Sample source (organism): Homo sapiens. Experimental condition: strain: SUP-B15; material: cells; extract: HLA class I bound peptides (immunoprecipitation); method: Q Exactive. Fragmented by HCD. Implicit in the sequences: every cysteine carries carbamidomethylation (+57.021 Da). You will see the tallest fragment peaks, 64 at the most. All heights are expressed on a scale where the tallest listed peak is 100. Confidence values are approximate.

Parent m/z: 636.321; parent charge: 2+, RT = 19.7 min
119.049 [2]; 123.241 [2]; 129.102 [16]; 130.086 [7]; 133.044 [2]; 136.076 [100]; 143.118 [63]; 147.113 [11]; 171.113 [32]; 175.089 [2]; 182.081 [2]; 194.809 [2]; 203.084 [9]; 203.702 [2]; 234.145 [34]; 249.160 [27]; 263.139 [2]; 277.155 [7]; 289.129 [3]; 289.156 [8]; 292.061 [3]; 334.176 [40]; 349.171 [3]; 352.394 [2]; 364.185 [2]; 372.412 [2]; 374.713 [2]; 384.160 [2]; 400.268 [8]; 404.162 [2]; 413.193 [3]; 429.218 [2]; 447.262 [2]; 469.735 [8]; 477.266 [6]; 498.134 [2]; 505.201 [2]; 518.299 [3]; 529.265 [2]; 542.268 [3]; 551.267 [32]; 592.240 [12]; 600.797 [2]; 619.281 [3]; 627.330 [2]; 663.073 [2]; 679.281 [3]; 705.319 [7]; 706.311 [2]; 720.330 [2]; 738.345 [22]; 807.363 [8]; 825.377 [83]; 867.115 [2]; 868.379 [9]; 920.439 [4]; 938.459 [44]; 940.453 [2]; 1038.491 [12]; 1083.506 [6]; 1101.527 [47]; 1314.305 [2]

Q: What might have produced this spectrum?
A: AVYLSTCKDSK (near certain)

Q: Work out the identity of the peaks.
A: 129.102 = y1-H2O; 130.086 = y1-NH3; 133.044 = immonium C(cam); 136.076 = immonium Y; 143.118 = a2; 147.113 = y1; 171.113 = b2; 234.145 = y2; 249.160 = internal YL-CO; 263.139 = internal VY; 277.155 = internal YL; 334.176 = b3; 349.171 = y3; 364.185 = internal YLS; 404.162 = internal CKD; 413.193 = y7²⁺; 447.262 = b4; 469.735 = y8²⁺; 477.266 = y4; 551.267 = y9²⁺; 600.797 = y10²⁺; 619.281 = y5-H2O; 720.330 = y6-H2O; 738.345 = y6; 807.363 = y7-H2O; 825.377 = y7; 938.459 = y8; 1038.491 = b9; 1083.506 = y9-H2O; 1101.527 = y9

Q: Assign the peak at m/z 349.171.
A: That peak, m/z 349.171, is y3: the last 3 residues (DSK), charge 1+.

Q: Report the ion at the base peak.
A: m/z 136.076 is labelled immonium Y, which refers to the immonium ion of tyrosine.

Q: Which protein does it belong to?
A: Tapasin (TAPBP, O15533), residues 434 to 444.